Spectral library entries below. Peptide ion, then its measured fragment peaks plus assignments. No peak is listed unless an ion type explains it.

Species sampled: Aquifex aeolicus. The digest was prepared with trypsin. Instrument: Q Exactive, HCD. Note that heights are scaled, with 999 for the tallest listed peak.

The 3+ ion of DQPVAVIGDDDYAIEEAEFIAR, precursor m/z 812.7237
169.13 112 int. PV-CO
173.09 85 int. EA-CO
175.12 171 y1
197.13 188 int. PV
201.09 266 int. EA
227.07 95 b2-NH3
244.09 353 b2
246.16 219 y2
268.17 198 int. PVA
359.24 140 y3
367.23 195 int. PVAV
403.11 76 int. GDDD
440.21 96 b4
480.32 83 int. PVAVI
506.31 307 y4
511.25 191 b5
610.32 308 b6
635.35 330 y5
706.39 480 y6
723.40 145 b7
835.43 556 y7
946.46 115 y8-H2O
964.47 999 y8
1077.56 463 y9
1125.51 94 b11
1148.59 280 y10
1359.61 108 b13
1713.77 109 y15
Estimated probability: 99%

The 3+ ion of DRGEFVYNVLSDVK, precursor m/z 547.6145
173.13 31 int. LS-CO
185.16 41 int. VL-CO
186.12 99 int. NV-CO
201.12 56 int. LS
213.16 34 int. VL
214.12 64 int. NV
228.17 28 y2-H2O
246.18 316 y2
263.14 31 int. VY
278.11 186 int. YN
298.14 41 int. LSD-H2O
316.15 97 int. LSD
361.21 85 y3
377.18 48 int. VYN
415.22 70 int. VLSD
448.24 325 y4
458.20 235 b4
540.76 35 b9^2+
543.31 29 y5-H2O
561.32 663 y5
577.27 119 a5
605.27 737 b5
660.39 241 y6
676.34 344 y12-H2O^2+
704.34 999 b6
757.41 81 y7-NH3
774.44 367 y7
839.41 74 a7
867.40 281 b7
920.47 121 y8-NH3
937.50 178 y8
953.45 38 a8
981.44 395 b8
1052.52 39 a9
1080.51 45 b9
Estimated probability: 99%

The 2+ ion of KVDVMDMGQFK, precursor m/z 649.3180
210.16 74 b2-H2O
211.14 84 b2-NH3
228.17 91 b2
294.18 238 y2
325.19 88 b3-H2O
343.20 160 b3
414.27 115 a4
442.26 134 b4
479.26 195 y4
610.30 328 y5
640.81 137 p-NH3^2+
688.34 139 b6
725.33 260 y6
856.36 362 y7
955.43 289 y8
1004.47 105 b9
1070.46 999 y9
1169.53 478 y10
Estimated probability: 99%

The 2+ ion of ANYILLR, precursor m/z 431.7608
158.09 124 a2
169.06 263 b2-NH3
175.12 628 y1
186.09 488 b2
271.18 62 y2-NH3
288.20 180 y2
349.15 117 b3
401.29 999 y3
444.22 52 b4-H2O
514.37 643 y4
677.43 868 y5
774.45 46 y6-NH3
791.48 76 y6
Estimated probability: 99%

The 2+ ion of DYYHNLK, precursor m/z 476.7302
251.10 999 a2
260.20 42 y2
279.10 113 b2
301.13 124 int. YH
329.17 35 y5-NH3^2+
337.68 96 y5^2+
357.21 77 y3-NH3
365.19 38 int. HNL
374.24 178 y3
415.17 144 int. YHN
419.22 68 y6^2+
511.30 326 y4
528.26 75 int. YHNL
579.22 50 b4
657.33 50 y5-NH3
674.36 466 y5
693.27 93 b5
820.39 33 y6-NH3
Estimated probability: 99%

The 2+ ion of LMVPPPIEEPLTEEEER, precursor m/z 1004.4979
167.12 42 int. PP-CO
169.13 47 int. VP-CO
175.12 53 y1
195.11 37 int. PP
197.13 32 int. VP
217.14 85 a2
245.13 151 b2
340.19 27 int. PIE
344.20 30 b3
663.34 38 int. PPPIEE
735.85 109 y12^2+
784.38 537 y13^2+
832.90 999 y14^2+
1002.47 127 y8
1131.52 72 y9
1260.56 99 y10
1470.69 177 y12
1567.75 193 y13
1664.81 176 y14
Estimated probability: 99%